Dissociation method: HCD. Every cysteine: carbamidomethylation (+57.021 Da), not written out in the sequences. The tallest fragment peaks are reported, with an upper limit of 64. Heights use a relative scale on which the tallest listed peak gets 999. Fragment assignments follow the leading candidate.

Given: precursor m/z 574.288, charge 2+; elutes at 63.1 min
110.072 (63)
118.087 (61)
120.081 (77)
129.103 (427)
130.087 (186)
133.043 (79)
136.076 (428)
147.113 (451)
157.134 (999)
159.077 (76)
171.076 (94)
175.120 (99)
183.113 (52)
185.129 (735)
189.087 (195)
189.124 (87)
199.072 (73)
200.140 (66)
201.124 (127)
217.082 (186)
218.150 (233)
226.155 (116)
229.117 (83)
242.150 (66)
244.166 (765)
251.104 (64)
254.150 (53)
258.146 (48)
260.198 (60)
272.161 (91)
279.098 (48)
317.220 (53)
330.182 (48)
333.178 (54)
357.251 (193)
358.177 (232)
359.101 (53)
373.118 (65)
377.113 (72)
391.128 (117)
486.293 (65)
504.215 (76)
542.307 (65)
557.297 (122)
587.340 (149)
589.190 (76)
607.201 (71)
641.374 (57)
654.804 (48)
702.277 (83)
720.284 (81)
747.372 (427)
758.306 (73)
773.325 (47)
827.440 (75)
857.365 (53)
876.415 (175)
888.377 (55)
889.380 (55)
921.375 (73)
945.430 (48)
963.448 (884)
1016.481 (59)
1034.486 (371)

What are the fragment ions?
  147.113 y1 +K
  244.166 y2 +P
  357.251 y3 +L
  486.293 y4 +E
  587.340 y5 +T
  747.372 y6 +C
  876.415 y7 +E
  963.448 y8 +S
  1034.486 y9 +A
  185.129 b2 +LA
  272.161 b3 +S
  129.103 y1-18
  130.087 y1-17
  226.155 y2-18
  945.430 y8-18
  1016.481 y9-18
  254.150 b3-18
  157.134 a2
  159.077 internal AS
  189.087 internal SE-28
  199.072 internal SE-18
  217.082 internal SE
  359.101 internal SEC-18
  373.118 internal ECT-18
  377.113 internal SEC
  391.128 internal ECT
  504.215 internal CTEL
  133.043 C(cam) immonium

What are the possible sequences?
LASECTELPK, probability 99%

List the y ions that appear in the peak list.
y1, y2, y3, y4, y5, y6, y7, y8 and y9.

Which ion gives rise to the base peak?
The signal at m/z 157.134 corresponds to a2, namely the first 2 residues (LA), charge 1+, minus CO.